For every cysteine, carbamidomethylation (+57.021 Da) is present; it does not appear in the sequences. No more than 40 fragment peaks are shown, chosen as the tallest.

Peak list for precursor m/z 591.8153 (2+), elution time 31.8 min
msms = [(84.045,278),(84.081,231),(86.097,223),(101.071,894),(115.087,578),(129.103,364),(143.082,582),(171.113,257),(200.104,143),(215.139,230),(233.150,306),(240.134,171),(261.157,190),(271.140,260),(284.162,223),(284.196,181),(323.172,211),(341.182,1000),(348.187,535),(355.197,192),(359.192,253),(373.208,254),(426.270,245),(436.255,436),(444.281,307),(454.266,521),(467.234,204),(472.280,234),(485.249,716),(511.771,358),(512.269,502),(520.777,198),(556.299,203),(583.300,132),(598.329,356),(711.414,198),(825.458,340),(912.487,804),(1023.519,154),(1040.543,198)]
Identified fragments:
* 261.16 = y2 +NK
* 348.19 = y3 +S
* 485.25 = y4 +H
* 598.33 = y5 +I
* 711.41 = y6 +L
* 825.46 = y7 +N
* 912.49 = y8 +S
* 1040.54 = y9 +Q
* 520.78 = y9++
* 556.30 = y10++ +A
* 143.08 = b2 +AA
* 271.14 = b3 +Q
* 129.10 = y1-H2O
* 467.23 = y4-H2O
* 1023.52 = y9-NH3
* 511.77 = y9-H2O++
* 512.27 = y9-NH3++
* 115.09 = a2
* 583.30 = prec-NH3++
* 200.10 = int. AQ
* 84.05 = immonium Q-NH3
* 84.08 = immonium K-NH3
* 86.10 = immonium L/I
* 101.07 = immonium Q
Peptide call: AAQSNLIHSNK (99%)
Mods: none
Formula: C49H83N17O17
Monoisotopic mass: 1181.6153 Da
Precursor error: +0.6 ppm
Bond coverage: 9 of 10
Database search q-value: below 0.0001

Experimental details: The sample comes from Staphylococcus aureus. The sample: material: cytoplasmic proteins; method: label-free nanoLC-MS/MS. For digestion, trypsin was used.